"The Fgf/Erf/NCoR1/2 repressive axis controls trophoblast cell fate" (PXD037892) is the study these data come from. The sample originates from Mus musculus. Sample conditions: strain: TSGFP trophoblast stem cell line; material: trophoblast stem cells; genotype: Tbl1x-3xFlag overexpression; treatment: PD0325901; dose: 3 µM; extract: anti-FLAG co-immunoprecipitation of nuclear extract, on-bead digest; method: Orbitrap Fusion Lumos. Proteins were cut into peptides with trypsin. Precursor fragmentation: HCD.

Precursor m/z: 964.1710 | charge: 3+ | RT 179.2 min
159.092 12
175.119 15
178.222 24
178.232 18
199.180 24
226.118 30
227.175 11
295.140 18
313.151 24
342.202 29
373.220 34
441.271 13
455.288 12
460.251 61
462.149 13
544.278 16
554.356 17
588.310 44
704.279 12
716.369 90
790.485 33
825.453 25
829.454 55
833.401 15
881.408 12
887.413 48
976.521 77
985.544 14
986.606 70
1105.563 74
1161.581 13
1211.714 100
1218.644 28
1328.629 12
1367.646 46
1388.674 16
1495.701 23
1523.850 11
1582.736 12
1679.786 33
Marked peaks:
175.12  y1
373.22  y3
460.25  y4
588.31  y5
716.37  y6
829.45  y7
976.52  y8
1105.56  y9
1218.64  y10
1367.65  y11
1495.70  y12
1582.74  y13
1679.79  y14
227.18  b2
342.20  b3
455.29  b4
554.36  b5
790.49  b7
986.61  b9
1211.71  b11
1523.85  b14
544.28  y9-H2O²⁺
199.18  a2
226.12  internal PQ
295.14  internal QPS-H2O
313.15  internal QPS
441.27  internal LDLV
462.15  internal PSQC[+45.9877]
704.28  internal PSQC[+45.9877]LE
What it could be: {"LLDLVVHPVPQPSQC[+45.9877]LEFIQQSPTR": "99%"}
Modified residues: methylthio (MMTS) blocking on C15
Chemical formula: C129H208N34O37S2
Precursor mass error: +1.1 ppm
Bonds covered: 19 of 24
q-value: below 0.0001
Residues the ladder does not order: V6-H7, P8-V9, P10-Q11, P23-T24